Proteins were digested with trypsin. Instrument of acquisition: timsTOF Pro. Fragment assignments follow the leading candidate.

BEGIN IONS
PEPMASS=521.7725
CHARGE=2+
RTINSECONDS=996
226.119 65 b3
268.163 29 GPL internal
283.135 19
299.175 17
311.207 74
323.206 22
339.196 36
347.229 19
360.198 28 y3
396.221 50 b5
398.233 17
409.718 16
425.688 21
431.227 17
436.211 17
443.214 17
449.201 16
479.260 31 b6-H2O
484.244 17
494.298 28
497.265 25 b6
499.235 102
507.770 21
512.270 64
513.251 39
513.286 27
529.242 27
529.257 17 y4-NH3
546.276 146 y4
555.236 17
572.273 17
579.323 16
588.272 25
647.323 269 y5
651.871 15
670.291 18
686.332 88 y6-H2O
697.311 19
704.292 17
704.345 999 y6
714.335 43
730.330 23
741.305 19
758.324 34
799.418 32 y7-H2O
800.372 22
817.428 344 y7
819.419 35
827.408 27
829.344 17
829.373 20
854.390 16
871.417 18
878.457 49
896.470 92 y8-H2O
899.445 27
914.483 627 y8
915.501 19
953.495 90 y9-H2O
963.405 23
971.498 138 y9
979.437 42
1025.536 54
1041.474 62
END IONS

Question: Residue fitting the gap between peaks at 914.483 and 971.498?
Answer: Here the gap is 57.015, a match for glycine (G) with its residue mass of 57.021.

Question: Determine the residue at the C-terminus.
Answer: Arginine, symbol R.

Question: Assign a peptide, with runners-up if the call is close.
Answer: AGPLGTWNAR, 99%